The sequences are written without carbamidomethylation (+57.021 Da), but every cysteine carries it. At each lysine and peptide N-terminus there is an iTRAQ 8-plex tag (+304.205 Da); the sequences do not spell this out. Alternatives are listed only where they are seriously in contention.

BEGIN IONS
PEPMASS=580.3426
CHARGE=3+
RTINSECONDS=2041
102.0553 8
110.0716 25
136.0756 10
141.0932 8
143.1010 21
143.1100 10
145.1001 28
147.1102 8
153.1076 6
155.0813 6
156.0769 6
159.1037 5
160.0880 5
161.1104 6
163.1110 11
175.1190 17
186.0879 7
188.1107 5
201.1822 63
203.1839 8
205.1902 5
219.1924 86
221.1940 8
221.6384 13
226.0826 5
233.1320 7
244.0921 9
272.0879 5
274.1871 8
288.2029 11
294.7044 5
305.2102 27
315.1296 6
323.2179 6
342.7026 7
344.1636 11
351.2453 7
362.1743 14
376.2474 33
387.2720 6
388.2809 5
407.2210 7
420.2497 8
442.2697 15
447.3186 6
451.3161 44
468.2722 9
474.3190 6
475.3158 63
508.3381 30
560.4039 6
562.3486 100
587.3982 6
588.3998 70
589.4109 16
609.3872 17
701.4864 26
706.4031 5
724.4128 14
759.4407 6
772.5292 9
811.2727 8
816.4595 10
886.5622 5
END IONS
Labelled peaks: [(451.3161, "y1 +K"), (508.3381, "y2 +G"), (609.3872, "y3 +T"), (724.4128, "y4 +D"), (376.2474, "b1 +A"), (475.3158, "b2 +V"), (588.3998, "b3 +I"), (701.4864, "b4 +L"), (772.5292, "b5 +A"), (886.5622, "b6 +N"), (706.4031, "y4-18"), (447.3186, "a2"), (560.4039, "a3"), (315.1296, "int(ANE)"), (102.0553, "immonium E"), (305.2102, "cleaved tag")]
Likeliest peptide: AVILANEDTGK
Probability: 99%
PTMs: only the fixed ones | Molecular formula: C62[13C]14H131N19[15N]2O24 | Error: -1.5 ppm | Neutral mass: 1738.006 Da

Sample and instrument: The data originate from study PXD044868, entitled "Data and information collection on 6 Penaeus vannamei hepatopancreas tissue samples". Biological source: Penaeus vannamei. enzyme=trypsin. The spectra were recorded on Q Exactive HF.